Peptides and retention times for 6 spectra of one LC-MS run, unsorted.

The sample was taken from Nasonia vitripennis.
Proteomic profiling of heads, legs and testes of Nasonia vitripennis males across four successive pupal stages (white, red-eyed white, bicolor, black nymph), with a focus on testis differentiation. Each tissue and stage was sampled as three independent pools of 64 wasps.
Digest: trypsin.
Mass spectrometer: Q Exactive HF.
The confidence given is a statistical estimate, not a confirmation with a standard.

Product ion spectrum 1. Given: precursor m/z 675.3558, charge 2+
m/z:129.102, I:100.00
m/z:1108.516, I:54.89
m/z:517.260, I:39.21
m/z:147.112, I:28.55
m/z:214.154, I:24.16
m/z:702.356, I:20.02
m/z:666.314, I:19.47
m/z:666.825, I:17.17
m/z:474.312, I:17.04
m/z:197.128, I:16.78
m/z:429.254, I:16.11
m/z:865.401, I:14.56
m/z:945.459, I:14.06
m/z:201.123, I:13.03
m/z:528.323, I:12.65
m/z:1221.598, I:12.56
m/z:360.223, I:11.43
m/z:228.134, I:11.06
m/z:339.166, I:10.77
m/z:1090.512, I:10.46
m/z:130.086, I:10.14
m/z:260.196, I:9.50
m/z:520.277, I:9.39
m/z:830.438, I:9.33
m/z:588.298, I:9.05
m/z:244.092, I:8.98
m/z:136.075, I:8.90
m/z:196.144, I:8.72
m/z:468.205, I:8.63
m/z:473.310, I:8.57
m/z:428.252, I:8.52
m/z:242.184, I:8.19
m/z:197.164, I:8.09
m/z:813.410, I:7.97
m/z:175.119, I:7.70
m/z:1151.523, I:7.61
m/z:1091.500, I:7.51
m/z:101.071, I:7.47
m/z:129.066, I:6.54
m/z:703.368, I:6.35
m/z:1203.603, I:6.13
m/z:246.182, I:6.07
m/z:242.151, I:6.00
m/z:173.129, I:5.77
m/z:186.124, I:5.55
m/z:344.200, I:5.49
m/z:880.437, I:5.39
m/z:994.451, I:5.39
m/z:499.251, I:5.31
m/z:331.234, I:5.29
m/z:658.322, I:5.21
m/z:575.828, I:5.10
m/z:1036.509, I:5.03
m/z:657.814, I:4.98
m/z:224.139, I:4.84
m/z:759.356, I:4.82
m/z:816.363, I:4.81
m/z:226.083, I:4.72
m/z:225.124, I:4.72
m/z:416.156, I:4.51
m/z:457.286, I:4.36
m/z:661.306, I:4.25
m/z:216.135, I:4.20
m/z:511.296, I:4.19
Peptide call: KIYDQGGEQALK, secure, 99%
Annotation: y1 +K at 147.11, y2 +L at 260.20, y3 +A at 331.23, y8 at 830.44, y9 +D at 945.46, y10 +Y at 1108.52, y11 +I at 1221.60, b2 +KI at 242.18, b4 +YD at 520.28, b10 at 1090.51, b11 +L at 1203.60, y1-H2O at 129.10, y1-NH3 at 130.09, y8-NH3 at 813.41, y10-NH3 at 1091.50, internal GGE-H2O at 226.08, internal GGE at 244.09, imm. Q at 101.07, imm. Y at 136.08
Probable second peptide in the scan: QINEYNAPGSEK (2+), giving b2 at 242.15, y5 at 517.26, y6 at 588.30, y8 at 865.40, y9 at 994.45
tR = 23.5 min

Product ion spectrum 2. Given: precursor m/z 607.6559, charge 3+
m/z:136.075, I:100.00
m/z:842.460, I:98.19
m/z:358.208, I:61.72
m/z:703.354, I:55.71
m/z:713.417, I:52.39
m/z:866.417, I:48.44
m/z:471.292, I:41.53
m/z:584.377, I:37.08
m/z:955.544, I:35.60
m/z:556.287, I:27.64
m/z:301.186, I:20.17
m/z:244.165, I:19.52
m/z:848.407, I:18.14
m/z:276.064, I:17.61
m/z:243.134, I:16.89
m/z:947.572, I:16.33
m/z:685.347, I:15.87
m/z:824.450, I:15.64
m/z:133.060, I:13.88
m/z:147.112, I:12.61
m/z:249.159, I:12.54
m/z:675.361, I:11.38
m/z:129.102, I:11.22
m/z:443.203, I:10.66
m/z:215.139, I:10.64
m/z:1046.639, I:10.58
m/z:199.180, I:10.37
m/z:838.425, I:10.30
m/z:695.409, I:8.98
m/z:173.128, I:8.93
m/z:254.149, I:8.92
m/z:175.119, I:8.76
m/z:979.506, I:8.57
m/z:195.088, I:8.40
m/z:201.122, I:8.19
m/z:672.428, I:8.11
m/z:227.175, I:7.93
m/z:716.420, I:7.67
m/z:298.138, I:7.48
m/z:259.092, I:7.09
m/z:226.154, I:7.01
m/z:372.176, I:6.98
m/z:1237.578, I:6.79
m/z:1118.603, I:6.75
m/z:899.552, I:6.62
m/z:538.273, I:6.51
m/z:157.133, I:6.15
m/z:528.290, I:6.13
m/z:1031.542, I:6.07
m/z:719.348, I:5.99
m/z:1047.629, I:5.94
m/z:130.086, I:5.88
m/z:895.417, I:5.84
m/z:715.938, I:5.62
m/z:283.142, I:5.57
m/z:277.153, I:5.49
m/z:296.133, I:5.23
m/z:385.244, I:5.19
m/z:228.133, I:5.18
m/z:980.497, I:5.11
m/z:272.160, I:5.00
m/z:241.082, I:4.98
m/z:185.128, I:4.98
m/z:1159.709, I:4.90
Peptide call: GHTFLFYLEELLGGPK, secure, 99%
Annotation: y1 +K at 147.11, y2 +P at 244.17, y3 +G at 301.19, y4 +G at 358.21, y5 +L at 471.29, y6 +L at 584.38, y7 +E at 713.42, y8 +E at 842.46, y9 +L at 955.54, y10 +Y at 1118.60, b2 +GH at 195.09, b3 +T at 296.13, b4 +F at 443.20, b5 +L at 556.29, b6 +F at 703.35, b7 +Y at 866.42, b8 +L at 979.51, b10 +EE at 1237.58, y1-H2O at 129.10, y1-NH3 at 130.09, y2-H2O at 226.15, y7-H2O at 695.41, y8-H2O at 824.45, b5-H2O at 538.27, b6-H2O at 685.35, b7-H2O at 848.41, a5 at 528.29, a6 at 675.36, a7 at 838.43, internal LL-CO at 199.18, internal LE-CO at 215.14, internal LL at 227.18, internal LGG at 228.13, internal EE-H2O at 241.08, internal LE at 243.13, internal YL-CO at 249.16, internal EE at 259.09, internal YL at 277.15, internal LEE at 372.18, imm. Y at 136.08
tR = 89.6 min

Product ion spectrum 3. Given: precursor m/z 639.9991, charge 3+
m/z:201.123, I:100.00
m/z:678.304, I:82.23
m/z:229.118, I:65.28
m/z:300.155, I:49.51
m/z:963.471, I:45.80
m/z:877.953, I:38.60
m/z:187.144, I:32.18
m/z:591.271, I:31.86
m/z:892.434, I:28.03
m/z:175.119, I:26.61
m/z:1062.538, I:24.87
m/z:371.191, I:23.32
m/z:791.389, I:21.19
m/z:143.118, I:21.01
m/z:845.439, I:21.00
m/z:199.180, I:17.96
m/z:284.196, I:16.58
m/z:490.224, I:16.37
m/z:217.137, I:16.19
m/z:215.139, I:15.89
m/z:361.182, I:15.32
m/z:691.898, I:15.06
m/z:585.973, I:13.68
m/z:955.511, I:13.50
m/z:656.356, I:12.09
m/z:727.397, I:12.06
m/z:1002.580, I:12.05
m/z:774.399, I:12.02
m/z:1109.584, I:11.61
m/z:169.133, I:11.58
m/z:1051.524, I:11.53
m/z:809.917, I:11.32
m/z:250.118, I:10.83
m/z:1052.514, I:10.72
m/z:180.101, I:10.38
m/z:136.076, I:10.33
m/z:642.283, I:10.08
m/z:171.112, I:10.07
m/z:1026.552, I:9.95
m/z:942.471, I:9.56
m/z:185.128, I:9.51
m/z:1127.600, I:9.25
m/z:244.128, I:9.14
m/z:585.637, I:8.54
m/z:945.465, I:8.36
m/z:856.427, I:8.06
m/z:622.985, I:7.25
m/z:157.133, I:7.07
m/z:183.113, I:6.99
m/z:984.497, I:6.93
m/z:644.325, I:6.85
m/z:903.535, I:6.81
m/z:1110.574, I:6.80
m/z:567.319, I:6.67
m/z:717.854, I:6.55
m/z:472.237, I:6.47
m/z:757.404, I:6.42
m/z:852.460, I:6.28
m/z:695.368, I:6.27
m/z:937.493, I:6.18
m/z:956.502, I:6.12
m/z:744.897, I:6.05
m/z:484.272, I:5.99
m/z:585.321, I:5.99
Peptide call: DLAALEDKVATLSTEADR, secure, 99%
Annotation: y1 +R at 175.12, y3 +AD at 361.18, y4 +E at 490.22, y5 +T at 591.27, y6 +S at 678.30, y7 +L at 791.39, y8 +T at 892.43, y9 +A at 963.47, y10 +V at 1062.54, y13(2+) +EDK at 717.85, y14(2+) +L at 774.40, y15(2+) +A at 809.92, y16(2+) +A at 845.44, b2 +DL at 229.12, b3 +A at 300.16, b4 +A at 371.19, b5 +L at 484.27, b9 at 955.51, b10 +A at 1026.55, b11 +T at 1127.60, y9-H2O at 945.47, y12-H2O(2+) at 644.33, b9-H2O at 937.49, b11-H2O at 1109.58, b11-NH3 at 1110.57, a2 at 201.12, internal VA-CO at 143.12, internal LA-CO at 157.13, internal VA at 171.11, internal LA at 185.13, internal TL-CO at 187.14, internal TL at 215.14, internal DK at 244.13, internal EDKV at 472.24
tR = 79.7 min

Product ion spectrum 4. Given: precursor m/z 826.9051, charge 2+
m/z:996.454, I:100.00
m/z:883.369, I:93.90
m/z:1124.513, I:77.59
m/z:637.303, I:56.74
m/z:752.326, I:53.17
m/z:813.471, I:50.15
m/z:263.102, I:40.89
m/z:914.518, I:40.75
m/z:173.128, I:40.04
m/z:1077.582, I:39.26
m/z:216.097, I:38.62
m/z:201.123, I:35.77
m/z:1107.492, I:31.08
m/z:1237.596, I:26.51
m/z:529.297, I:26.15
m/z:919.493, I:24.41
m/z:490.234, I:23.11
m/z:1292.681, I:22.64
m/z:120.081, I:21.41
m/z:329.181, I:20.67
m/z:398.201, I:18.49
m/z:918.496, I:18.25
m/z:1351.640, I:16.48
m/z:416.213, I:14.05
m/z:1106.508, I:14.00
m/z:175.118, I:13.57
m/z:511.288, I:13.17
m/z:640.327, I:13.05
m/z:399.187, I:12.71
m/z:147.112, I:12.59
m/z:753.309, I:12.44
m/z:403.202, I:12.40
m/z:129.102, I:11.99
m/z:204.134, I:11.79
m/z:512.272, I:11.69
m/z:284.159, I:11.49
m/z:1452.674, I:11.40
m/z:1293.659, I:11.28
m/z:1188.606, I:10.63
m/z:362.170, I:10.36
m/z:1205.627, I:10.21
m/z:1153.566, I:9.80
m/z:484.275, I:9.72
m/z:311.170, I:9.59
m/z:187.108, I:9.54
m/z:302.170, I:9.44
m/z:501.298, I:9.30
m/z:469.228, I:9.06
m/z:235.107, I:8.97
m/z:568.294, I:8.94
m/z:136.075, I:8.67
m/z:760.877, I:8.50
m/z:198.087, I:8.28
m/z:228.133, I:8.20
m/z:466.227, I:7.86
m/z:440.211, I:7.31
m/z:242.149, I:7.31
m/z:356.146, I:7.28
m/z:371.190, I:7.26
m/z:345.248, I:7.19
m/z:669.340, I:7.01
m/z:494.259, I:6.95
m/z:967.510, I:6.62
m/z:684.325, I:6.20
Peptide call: SLTNLQLMDFSNNR, secure, 99%
Annotation: y1 +R at 175.12, y3 +NN at 403.20, y4 +S at 490.23, y5 +F at 637.30, y6 +D at 752.33, y7 +M at 883.37, y8 +L at 996.45, y9 +Q at 1124.51, y10 +L at 1237.60, y11 +N at 1351.64, y12 +T at 1452.67, b2 +SL at 201.12, b3 +T at 302.17, b4 +N at 416.21, b5 +L at 529.30, y9-H2O at 1106.51, y9-NH3 at 1107.49, b3-H2O at 284.16, b4-H2O at 398.20, b4-NH3 at 399.19, b5-H2O at 511.29, b5-NH3 at 512.27, b6-NH3 at 640.33, a2 at 173.13, a5 at 501.30, internal TN-H2O at 198.09, internal TN at 216.10, internal NL at 228.13, internal FS at 235.11, internal LQ at 242.15, internal DF at 263.10, internal LTN-H2O at 311.17, internal LTN at 329.18, imm. F at 120.08
tR = 76.5 min

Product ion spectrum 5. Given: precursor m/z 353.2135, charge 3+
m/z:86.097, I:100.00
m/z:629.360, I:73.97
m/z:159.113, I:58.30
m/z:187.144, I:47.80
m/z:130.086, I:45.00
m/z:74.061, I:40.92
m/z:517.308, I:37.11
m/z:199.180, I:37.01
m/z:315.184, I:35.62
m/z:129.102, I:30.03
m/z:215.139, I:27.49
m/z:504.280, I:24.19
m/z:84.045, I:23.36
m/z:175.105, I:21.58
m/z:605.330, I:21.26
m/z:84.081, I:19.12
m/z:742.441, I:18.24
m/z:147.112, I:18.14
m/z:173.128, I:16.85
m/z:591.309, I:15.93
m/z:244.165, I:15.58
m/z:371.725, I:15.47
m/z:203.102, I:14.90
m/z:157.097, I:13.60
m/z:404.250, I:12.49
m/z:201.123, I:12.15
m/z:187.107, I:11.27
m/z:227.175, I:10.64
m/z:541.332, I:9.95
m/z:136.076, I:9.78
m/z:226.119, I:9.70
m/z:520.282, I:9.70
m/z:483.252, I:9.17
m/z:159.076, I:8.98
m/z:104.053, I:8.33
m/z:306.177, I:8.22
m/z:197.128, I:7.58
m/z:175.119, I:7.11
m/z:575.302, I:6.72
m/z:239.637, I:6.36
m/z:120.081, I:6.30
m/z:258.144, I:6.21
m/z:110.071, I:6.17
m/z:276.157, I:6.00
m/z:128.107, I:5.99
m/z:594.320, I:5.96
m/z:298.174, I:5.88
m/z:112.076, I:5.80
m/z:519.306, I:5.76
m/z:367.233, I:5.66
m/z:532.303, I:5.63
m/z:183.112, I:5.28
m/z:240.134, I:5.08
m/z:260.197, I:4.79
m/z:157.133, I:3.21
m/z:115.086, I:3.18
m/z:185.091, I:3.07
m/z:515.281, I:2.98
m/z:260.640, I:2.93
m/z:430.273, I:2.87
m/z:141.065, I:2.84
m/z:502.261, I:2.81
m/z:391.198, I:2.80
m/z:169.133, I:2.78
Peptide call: TTILPQKEK, secure, 99%
Annotation: y1 +K at 147.11, y1(2+) at 74.06, y2 +E at 276.16, y3 +K at 404.25, y4 +Q at 532.30, y5 +P at 629.36, y5(2+) at 315.18, y6 +L at 742.44, y6(2+) at 371.73, b2 +TT at 203.10, y1-H2O at 129.10, y1-NH3 at 130.09, y2-H2O at 258.14, y4-NH3 at 515.28, y5-H2O(2+) at 306.18, b2-H2O at 185.09, b3-H2O at 298.17, a2 at 175.11, internal TI-CO at 187.14, internal TI-H2O at 197.13, internal IL-CO at 199.18, internal TI at 215.14, internal PQ at 226.12, internal IL at 227.18, internal PQKE at 483.25, imm. E-H2O at 84.05, imm. K-NH3 at 84.08, imm. L/I at 86.10
tR = 18.3 min

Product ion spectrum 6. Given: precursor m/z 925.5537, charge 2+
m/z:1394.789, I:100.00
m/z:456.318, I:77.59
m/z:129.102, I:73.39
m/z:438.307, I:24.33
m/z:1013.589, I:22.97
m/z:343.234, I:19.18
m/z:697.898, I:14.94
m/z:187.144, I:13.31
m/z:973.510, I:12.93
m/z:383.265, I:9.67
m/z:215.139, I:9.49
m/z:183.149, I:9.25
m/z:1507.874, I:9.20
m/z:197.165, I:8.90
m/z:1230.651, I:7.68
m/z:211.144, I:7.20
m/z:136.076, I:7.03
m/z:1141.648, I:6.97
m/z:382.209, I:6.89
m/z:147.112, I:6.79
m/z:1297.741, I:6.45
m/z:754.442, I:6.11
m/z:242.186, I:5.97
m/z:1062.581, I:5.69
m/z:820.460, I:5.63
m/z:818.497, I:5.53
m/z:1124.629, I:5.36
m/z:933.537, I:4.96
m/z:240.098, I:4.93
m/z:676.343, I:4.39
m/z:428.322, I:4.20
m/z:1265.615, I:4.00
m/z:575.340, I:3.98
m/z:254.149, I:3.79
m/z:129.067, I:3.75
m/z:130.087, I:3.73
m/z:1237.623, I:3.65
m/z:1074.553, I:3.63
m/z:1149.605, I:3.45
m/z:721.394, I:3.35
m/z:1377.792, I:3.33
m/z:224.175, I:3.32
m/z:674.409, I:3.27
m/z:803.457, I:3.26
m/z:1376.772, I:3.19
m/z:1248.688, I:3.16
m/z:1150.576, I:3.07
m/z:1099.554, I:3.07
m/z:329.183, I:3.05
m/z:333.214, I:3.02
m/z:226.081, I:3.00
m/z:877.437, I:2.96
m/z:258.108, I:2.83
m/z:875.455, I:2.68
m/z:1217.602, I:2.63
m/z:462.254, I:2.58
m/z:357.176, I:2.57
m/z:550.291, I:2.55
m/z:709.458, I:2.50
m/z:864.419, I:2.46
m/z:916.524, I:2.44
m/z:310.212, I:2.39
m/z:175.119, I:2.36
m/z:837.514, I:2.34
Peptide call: TLKLPGVQPLEVLESVK, secure, 99%
Annotation: y1 +K at 147.11, y3 +SV at 333.21, y4 +E at 462.25, y5 +L at 575.34, y6 +V at 674.41, y7 +E at 803.46, y8 +L at 916.52, y9 +P at 1013.59, y10 +Q at 1141.65, y12 +GV at 1297.74, y13 +P at 1394.79, y13(2+) at 697.90, y14 +L at 1507.87, y14(2+) at 754.44, y15(2+) +K at 818.50, b2 +TL at 215.14, b3 +K at 343.23, b4 +L at 456.32, b7 +PGV at 709.46, b8 +Q at 837.51, y1-H2O at 129.10, y1-NH3 at 130.09, y10-NH3 at 1124.63, y13-H2O at 1376.77, b4-H2O at 438.31, a2 at 187.14, a4 at 428.32, internal LP-CO at 183.15, internal LP at 211.14, internal LK at 242.19, internal PGV at 254.15, internal PGVQ at 382.21
tR = 81.0 min